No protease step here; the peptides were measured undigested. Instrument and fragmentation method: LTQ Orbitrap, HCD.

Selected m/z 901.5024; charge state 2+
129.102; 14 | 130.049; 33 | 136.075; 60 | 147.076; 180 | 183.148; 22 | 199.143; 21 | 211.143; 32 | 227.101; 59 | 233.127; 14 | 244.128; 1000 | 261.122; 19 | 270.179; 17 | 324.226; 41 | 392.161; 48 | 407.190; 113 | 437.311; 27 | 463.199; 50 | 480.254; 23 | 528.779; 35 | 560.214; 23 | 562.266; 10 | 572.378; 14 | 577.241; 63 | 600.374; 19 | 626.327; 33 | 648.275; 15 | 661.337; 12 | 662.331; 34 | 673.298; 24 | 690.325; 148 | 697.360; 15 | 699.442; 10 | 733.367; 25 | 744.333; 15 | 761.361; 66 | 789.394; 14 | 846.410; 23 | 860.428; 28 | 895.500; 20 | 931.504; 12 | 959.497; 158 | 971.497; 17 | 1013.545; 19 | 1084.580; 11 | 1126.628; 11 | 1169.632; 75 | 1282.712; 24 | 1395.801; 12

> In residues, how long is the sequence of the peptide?
16 residues.

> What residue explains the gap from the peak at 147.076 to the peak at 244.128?
The distance between the peaks is 97.052, which fits the residue mass of proline (P), 97.053.

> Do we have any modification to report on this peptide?
Yes. Reportable: oxidation on M6.

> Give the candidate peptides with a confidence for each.
VVAPFM[Oxidation]ANIPLLLYPQ (very strong)

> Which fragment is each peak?
* 244.128 = y2
* 147.076 = y1
* 959.497 = b9
* 690.325 = int. PFM[Oxidation]ANI
* 407.190 = y3
* 1169.632 = b11
* 577.241 = int. PFM[Oxidation]AN
* 136.075 = immonium Y
* 227.101 = y2-17
* 463.199 = int. APFM[Oxidation]
* 392.161 = int. PFM[Oxidation]
* 324.226 = int. IPL
* 130.049 = y1-17
* 211.143 = int. IP
* 437.311 = int. IPLL
* 1282.712 = b12
* 846.410 = b8
* 183.148 = int. IP-28
* 199.143 = b2
* 895.500 = b9-64
* 600.374 = int. PLLLY
* 261.122 = int. YP
* 270.179 = b3
* 233.127 = int. YP-28
* 661.337 = b6
* 1395.801 = b13
* 931.504 = a9

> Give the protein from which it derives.
Prosaposin (PSAP, P07602), residues 167 to 182.